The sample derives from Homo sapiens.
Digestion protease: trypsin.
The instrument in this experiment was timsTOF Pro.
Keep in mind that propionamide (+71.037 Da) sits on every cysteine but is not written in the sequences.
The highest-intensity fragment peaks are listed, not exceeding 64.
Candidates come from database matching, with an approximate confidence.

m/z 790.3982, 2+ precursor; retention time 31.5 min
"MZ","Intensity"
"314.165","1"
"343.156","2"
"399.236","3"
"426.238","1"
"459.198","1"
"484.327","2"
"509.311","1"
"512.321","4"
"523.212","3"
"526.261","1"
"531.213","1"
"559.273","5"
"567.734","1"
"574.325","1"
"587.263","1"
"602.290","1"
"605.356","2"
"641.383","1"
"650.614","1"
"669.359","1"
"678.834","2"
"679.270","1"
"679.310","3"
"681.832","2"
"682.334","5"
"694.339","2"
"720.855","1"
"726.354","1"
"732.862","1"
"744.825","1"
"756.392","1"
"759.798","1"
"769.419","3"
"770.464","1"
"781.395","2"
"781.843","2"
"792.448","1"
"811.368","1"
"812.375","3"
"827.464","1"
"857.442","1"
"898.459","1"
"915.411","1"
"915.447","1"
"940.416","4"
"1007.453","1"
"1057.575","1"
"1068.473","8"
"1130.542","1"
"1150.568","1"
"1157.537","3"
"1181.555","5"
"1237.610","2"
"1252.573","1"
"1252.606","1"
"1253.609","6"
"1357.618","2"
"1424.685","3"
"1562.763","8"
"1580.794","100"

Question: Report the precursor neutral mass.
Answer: 1578.782 Da, found by subtracting 1.00728 from the m/z and multiplying the difference by 2.

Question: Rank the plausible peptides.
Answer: KAQALQEECGYLR (confident)

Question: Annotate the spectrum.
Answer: {"y5+": 682.334, "y6+": 811.368, "y7+": 940.416, "y8+": 1068.473, "y9+": 1181.555, "y10+": 1252.606, "y12++": 726.354, "b4+": 399.236, "b5+": 512.321, "b7+": 769.419, "b8+": 898.459, "y11-H2O++": 681.832, "b12-H2O++": 694.339, "a5+": 484.327, "parent-H2O++": 781.395}

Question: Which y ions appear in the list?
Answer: y5, y6, y7, y8, y9, y10 and y12.

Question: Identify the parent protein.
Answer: Neurofilament heavy polypeptide (NEFH, P12036), residues 219 to 231.

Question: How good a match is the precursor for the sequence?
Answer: The calculated m/z equals 790.3985; accordingly, the error equals -0.4 ppm.

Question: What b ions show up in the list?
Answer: b4, b5, b7 and b8.